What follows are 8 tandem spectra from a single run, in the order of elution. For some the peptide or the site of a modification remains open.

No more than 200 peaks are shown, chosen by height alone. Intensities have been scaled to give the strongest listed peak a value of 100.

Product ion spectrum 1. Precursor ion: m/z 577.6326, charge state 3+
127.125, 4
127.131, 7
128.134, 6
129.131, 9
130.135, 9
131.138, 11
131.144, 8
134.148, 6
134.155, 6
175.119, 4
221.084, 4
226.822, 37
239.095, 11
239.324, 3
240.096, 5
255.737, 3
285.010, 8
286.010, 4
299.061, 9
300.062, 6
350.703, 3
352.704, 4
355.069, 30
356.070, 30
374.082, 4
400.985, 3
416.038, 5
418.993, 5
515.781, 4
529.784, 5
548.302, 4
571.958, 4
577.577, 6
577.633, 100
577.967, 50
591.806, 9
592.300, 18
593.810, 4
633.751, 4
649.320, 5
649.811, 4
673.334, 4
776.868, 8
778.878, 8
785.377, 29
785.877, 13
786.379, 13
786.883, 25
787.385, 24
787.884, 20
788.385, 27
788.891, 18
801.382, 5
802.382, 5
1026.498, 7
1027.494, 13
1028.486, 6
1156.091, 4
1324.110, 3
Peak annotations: 175.119 [y1+ +R]; 673.334 [y5+]; 801.382 [y6+ +Q]; 1027.494 [y8+ +PQ[Deamidated]]; 592.300 [y9++ +R]; 649.811 [y10++ +D]; 548.302 [b2+ +[TMTpro]-QD]; 352.704 [b3++ +R]; 529.784 [b6++ +PQ[Deamidated]Q]; 593.810 [b7++ +Q]; 778.878 [b10++ +NQQ]; 571.958 [parent-NH3+++]; 577.633 [parent+++]; 127.125 [reporter]; 127.131 [reporter]; 128.134 [reporter]; 129.131 [reporter]; 130.135 [reporter]; 131.138 [reporter]; 131.144 [reporter]; 134.148 [reporter]; 134.155 [reporter]; 577.967 [parent+++ M+1]; 802.382 [y6+ M+1]
Ranking: {"[TMTpro]-QDRPQ[Deamidated]QQNQQR": "likely", "[TMTpro]-QDRPQQ[Deamidated]QNQQR": "long shot"}
The peaks do not settle the modification site.
Protein: Transcription termination factor Rho (rho, Q6MRL2)
Location: 67-77
Protein's organism: Bdellovibrio bacteriovorus

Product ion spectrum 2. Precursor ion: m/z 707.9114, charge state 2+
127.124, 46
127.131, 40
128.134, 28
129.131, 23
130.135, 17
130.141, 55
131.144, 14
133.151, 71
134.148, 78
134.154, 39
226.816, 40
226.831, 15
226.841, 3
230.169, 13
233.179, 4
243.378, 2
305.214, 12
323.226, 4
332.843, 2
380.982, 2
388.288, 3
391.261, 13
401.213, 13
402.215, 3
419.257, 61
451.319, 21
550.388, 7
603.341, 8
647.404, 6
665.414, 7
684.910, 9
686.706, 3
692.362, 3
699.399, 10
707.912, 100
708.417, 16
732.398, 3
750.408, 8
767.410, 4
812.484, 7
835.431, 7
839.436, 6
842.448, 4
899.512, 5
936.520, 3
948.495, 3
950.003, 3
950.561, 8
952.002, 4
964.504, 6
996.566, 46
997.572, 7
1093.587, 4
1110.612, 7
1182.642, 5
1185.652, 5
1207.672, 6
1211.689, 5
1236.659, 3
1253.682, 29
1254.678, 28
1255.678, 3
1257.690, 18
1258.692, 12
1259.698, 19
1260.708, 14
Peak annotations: 451.319 [y1+ +K[TMTpro]]; 550.388 [y2+ +V]; 665.414 [y3+ +S[Formyl]]; 812.484 [y4+ +F]; 899.512 [y5+ +S]; 996.566 [y6+ +P]; 419.257 [b1+ +[TMTpro]-N]; 603.341 [b3+ +PS]; 750.408 [b4+ +F]; 964.504 [b6+ +S[Formyl]V]; 647.404 [y3-H2O+]; 732.398 [b4-H2O+]; 391.261 [a1+]; 699.399 [parent-NH3++]; 707.912 [parent++]; 305.214 [whole tag]; 127.124 [reporter]; 127.131 [reporter]; 128.134 [reporter]; 129.131 [reporter]; 130.135 [reporter]; 130.141 [reporter]; 131.144 [reporter]; 133.151 [reporter]; 134.148 [reporter]; 134.154 [reporter]; 708.417 [parent++ M+1]; 997.572 [y6+ M+1]
Ranking: {"[TMTpro]-NPSFS[Formyl]VK[TMTpro]": "very likely"}
Mass error: -2.2 ppm
Share of listed intensity explained: 70%

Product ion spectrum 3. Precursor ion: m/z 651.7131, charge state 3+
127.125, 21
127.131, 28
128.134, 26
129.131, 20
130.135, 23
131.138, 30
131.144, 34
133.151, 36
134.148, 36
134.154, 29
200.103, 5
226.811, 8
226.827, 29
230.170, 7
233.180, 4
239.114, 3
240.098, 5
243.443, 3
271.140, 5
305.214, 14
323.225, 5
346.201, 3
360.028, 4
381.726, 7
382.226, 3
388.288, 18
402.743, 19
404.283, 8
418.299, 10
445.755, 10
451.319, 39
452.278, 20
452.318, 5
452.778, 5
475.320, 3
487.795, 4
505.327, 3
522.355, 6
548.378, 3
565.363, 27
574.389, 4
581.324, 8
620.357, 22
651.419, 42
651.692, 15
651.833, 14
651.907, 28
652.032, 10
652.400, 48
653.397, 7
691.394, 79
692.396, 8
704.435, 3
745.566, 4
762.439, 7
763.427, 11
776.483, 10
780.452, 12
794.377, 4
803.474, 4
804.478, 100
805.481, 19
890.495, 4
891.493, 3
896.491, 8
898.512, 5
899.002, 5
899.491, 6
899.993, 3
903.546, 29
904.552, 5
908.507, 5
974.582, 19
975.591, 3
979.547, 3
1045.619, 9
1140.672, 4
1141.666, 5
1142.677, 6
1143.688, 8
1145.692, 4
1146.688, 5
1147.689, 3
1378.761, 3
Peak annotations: 451.319 [y1+ +K[TMTpro]]; 565.363 [y2+ +N]; 780.452 [y4+ +QS]; 908.507 [y5+ +Q]; 979.547 [y6+ +A]; 418.299 [b1+ +[TMTpro]-L]; 505.327 [b2+ +S]; 620.357 [b3+ +N[Deamidated]]; 691.394 [b4+ +A]; 804.478 [b5+ +L]; 903.546 [b6+ +V]; 974.582 [b7+ +A]; 1045.619 [b8+ +A]; 762.439 [y4-H2O+]; 763.427 [y4-NH3+]; 381.726 [y4-H2O++]; 890.495 [y5-H2O+]; 445.755 [y5-H2O++]; 776.483 [a5+]; 200.103 [int(AQ)]; 271.140 [int(AAQ)]; 305.214 [whole tag]; 127.125 [reporter]; 127.131 [reporter]; 128.134 [reporter]; 129.131 [reporter]; 130.135 [reporter]; 131.138 [reporter]; 131.144 [reporter]; 133.151 [reporter]; 134.148 [reporter]; 134.154 [reporter]; 382.226 [y4-H2O++ M+1]; 452.318 [y1+ M+1]; 692.396 [b4+ M+1]; 805.481 [b5+ M+1]; 891.493 [y5-H2O+ M+1]; 904.552 [b6+ M+1]; 975.591 [b7+ M+1]
Ranking: {"[TMTpro]-LSN[Deamidated]ALVAAQQSNK[TMTpro]": "near certain"}
Mass error: -0.7 ppm
Share of listed intensity explained: 65%
Protein: Serine protein kinase (prkA, Q6MR70)
Location: 468-480
Protein's organism: Bdellovibrio bacteriovorus

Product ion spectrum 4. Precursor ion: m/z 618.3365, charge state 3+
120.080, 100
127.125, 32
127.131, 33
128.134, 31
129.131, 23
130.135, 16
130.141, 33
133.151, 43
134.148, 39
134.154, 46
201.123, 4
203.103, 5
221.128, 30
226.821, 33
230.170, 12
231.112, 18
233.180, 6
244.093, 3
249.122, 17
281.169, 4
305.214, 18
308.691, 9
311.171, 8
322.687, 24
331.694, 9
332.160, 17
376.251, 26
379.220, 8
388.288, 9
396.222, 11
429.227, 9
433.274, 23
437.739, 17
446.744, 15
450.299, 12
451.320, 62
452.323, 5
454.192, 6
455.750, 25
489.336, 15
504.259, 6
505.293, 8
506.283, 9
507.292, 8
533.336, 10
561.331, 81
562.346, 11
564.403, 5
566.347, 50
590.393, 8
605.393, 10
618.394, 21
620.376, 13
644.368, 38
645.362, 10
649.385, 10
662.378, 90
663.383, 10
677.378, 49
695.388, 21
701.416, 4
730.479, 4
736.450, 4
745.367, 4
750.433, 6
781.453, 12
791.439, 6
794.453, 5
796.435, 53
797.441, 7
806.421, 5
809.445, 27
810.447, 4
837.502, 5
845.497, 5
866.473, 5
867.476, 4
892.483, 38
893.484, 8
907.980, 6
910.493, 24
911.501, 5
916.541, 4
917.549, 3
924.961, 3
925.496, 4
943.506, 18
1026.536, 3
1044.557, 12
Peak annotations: 451.320 [y1+ +K[TMTpro]]; 566.347 [y2+ +D]; 695.388 [y3+ +T[Formyl]]; 796.435 [y4+ +T]; 943.506 [y5+ +F]; 1044.557 [y6+ +T]; 376.251 [b1+ +[TMTpro]-A]; 433.274 [b2+ +G]; 561.331 [b3+ +Q]; 662.378 [b4+ +T]; 809.445 [b5+ +F]; 910.493 [b6+ +T]; 677.378 [y3-H2O+]; 925.496 [y5-H2O+]; 1026.536 [y6-H2O+]; 644.368 [b4-H2O+]; 791.439 [b5-H2O+]; 892.483 [b6-H2O+]; 533.336 [a3+]; 781.453 [a5+]; 221.128 [int(TF-CO)]; 231.112 [int(TF-H2O)]; 249.122 [int(TF)]; 120.080 [imm F]; 305.214 [whole tag]; 127.125 [reporter]; 127.131 [reporter]; 128.134 [reporter]; 129.131 [reporter]; 130.135 [reporter]; 130.141 [reporter]; 133.151 [reporter]; 134.148 [reporter]; 134.154 [reporter]; 452.323 [y1+ M+1]; 663.383 [b4+ M+1]; 797.441 [y4+ M+1]; 810.447 [b5+ M+1]; 893.484 [b6-H2O+ M+1]; 911.501 [b6+ M+1]
Ranking: {"[TMTpro]-AGQTFTFTT[Formyl]DK[TMTpro]": "very likely"}
Mass error: +0.7 ppm
Share of listed intensity explained: 72%

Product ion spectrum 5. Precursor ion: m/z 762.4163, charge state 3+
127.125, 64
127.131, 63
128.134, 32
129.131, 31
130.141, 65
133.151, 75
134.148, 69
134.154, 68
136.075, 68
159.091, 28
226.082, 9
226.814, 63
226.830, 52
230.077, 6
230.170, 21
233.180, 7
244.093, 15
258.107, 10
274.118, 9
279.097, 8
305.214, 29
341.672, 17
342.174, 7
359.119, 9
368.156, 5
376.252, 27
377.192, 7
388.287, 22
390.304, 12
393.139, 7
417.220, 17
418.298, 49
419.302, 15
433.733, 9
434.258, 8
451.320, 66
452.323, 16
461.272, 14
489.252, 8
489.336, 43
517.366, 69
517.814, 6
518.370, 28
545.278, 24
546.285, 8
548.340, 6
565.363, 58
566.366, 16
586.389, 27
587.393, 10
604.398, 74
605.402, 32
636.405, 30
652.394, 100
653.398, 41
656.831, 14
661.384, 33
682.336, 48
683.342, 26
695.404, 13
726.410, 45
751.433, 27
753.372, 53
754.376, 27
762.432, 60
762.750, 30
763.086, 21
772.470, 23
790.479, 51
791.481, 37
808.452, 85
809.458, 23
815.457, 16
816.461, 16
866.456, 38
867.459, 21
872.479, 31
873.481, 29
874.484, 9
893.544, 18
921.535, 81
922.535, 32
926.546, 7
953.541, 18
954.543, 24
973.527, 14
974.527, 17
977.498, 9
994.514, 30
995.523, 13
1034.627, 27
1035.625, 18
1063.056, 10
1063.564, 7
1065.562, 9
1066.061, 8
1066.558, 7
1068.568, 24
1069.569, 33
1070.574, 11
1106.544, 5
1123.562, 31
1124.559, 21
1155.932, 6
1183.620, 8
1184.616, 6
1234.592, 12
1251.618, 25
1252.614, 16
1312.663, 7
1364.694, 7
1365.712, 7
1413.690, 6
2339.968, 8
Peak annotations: 417.220 [y3+ +NQR]; 545.278 [y4+ +Q]; 682.336 [y5+ +H]; 341.672 [y5++]; 753.372 [y6+ +A]; 377.192 [y6++]; 866.456 [y7+ +L]; 433.733 [y7++]; 994.514 [y8+ +Q]; 1123.562 [y9+ +E]; 1251.618 [y10+ +Q]; 1364.694 [y11+ +L]; 376.252 [b1+ +[TMTpro]-A]; 489.336 [b2+ +L]; 636.405 [b3+ +F]; 751.433 [b4+ +N[Deamidated]]; 808.452 [b5+ +G]; 921.535 [b6+ +L]; 1034.627 [b7+ +L]; 977.498 [y8-NH3+]; 489.252 [y8-NH3++]; 1106.544 [y9-NH3+]; 1234.592 [y10-NH3+]; 893.544 [a6+]; 305.214 [whole tag]; 127.125 [reporter]; 127.131 [reporter]; 128.134 [reporter]; 129.131 [reporter]; 130.141 [reporter]; 133.151 [reporter]; 134.148 [reporter]; 134.154 [reporter]; 342.174 [y5++ M+1]; 546.285 [y4+ M+1]; 683.342 [y5+ M+1]; 754.376 [y6+ M+1]; 809.458 [b5+ M+1]; 867.459 [y7+ M+1]; 922.535 [b6+ M+1]; 995.523 [y8+ M+1]; 1035.625 [b7+ M+1]; 1124.559 [y9+ M+1]; 1252.614 [y10+ M+1]
Ranking: {"[TMTpro]-ALFN[Deamidated]GLLQEQLAHQNQR": "near certain"}
Mass error: +1.0 ppm
Share of listed intensity explained: 46%

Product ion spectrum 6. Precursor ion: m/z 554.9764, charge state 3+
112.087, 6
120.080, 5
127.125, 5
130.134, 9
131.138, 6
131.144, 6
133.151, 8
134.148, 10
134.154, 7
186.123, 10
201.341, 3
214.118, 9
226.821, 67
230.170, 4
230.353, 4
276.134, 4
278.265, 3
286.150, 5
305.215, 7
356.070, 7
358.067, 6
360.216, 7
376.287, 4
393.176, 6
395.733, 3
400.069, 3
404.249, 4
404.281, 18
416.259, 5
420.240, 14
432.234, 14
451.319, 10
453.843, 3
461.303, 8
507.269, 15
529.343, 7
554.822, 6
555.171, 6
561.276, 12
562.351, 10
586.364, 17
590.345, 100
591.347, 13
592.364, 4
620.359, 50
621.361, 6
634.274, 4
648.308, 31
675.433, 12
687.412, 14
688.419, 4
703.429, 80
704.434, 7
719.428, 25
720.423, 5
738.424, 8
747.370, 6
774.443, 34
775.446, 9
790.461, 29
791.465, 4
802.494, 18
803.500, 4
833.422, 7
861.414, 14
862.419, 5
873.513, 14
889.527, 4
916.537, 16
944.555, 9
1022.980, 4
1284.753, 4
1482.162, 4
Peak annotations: none
Ranking: no reliable match

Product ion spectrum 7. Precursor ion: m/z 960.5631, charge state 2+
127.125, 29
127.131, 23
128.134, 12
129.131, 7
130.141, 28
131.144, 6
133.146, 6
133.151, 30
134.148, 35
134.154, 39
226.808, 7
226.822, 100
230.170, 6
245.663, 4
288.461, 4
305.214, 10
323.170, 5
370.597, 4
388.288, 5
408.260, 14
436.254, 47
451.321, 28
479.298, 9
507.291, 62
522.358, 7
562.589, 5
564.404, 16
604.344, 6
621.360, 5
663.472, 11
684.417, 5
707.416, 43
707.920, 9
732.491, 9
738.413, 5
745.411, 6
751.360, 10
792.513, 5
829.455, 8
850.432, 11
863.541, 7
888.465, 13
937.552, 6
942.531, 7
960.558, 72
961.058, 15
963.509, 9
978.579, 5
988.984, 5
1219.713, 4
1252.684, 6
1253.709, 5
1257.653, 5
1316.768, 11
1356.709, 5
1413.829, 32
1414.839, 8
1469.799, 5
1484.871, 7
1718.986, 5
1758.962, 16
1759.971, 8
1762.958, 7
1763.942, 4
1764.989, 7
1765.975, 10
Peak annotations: 451.321 [y1+ +K[TMTpro]]; 564.404 [y2+ +L]; 663.472 [y3+ +V]; 792.513 [y4+ +E]; 978.579 [y6+ +S[Formyl]A]; 1219.713 [y8+ +QI]; 1316.768 [y9+ +P]; 1413.829 [y10+ +P]; 707.416 [y10++]; 1484.871 [y11+ +A]; 436.254 [b1+ +[TMTpro]-M]; 507.291 [b2+ +A]; 604.344 [b3+ +P]; 829.455 [b5+ +PQ]; 942.531 [b6+ +I]; 1257.653 [b9+ +S[Formyl]AE]; 1356.709 [b10+ +V]; 1469.799 [b11+ +L]; 408.260 [a1+]; 479.298 [a2+]; 960.558 [parent++]; 323.170 [int(PPQ)]; 305.214 [whole tag]; 127.125 [reporter]; 127.131 [reporter]; 128.134 [reporter]; 129.131 [reporter]; 130.141 [reporter]; 131.144 [reporter]; 133.146 [reporter]; 133.151 [reporter]; 134.148 [reporter]; 134.154 [reporter]; 707.920 [y10++ M+1]; 961.058 [parent++ M+1]; 1414.839 [y10+ M+1]
Ranking: {"[TMTpro]-MAPPQIS[Formyl]AEVLK[TMTpro]": "very likely"}
Mass error: +3.6 ppm
Share of listed intensity explained: 69%

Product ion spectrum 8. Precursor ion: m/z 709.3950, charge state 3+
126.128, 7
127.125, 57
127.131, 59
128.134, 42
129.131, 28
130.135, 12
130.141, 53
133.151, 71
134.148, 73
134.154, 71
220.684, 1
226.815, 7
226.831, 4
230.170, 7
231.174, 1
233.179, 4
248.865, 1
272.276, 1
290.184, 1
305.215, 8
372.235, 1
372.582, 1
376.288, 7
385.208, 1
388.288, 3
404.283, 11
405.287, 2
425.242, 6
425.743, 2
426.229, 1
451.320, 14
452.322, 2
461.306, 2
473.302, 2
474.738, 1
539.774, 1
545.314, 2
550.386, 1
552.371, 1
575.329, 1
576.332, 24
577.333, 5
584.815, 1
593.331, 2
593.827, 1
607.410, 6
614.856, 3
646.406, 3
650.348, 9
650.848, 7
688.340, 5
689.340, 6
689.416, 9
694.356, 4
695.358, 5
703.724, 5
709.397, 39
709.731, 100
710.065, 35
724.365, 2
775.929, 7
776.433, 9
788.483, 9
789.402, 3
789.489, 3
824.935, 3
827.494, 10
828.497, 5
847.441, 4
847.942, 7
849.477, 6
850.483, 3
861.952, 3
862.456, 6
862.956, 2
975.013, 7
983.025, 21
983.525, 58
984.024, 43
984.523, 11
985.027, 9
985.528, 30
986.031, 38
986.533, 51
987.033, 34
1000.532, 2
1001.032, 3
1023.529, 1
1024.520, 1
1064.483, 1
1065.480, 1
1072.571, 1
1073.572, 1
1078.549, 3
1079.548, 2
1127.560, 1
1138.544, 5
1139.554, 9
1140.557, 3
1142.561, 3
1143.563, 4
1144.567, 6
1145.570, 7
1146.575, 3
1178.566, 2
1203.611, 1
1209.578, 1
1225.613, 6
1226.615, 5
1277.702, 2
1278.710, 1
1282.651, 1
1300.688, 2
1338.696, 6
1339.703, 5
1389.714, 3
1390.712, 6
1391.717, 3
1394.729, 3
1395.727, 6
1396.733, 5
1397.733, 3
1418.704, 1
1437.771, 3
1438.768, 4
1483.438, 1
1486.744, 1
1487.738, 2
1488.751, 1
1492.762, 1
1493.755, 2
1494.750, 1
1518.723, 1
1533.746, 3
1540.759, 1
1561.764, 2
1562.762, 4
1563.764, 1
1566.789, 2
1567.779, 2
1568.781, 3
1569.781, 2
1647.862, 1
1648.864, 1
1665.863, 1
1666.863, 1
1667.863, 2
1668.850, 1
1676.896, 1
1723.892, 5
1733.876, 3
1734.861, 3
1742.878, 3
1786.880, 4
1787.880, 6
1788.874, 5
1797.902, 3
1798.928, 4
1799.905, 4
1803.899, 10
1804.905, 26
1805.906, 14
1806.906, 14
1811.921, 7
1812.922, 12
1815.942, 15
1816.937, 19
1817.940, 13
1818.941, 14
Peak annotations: none
Ranking: no reliable match

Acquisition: Digestion enzyme: trypsin. Instrument = Orbitrap Fusion Lumos.